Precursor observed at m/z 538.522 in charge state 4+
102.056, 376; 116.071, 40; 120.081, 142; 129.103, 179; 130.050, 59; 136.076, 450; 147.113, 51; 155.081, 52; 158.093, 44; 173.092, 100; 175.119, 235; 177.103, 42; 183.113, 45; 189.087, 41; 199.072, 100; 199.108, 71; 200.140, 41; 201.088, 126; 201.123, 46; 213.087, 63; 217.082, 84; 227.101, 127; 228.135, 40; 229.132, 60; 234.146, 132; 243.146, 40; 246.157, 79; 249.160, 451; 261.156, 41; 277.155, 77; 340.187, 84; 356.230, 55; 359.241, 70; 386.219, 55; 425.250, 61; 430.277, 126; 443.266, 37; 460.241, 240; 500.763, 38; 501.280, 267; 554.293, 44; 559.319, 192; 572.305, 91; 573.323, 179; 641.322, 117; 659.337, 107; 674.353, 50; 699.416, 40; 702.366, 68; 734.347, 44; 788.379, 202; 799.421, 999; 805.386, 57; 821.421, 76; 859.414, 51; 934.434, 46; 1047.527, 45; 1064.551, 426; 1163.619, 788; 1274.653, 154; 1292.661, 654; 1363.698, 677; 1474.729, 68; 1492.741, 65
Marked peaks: -
Hits: unidentified
Measured neutral mass: 2150.059 Da

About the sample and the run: Sampled organism(s): Bacillus subtilis subsp. subtilis str. 168. The protease used was trypsin. Acquisition instrument: Q Exactive.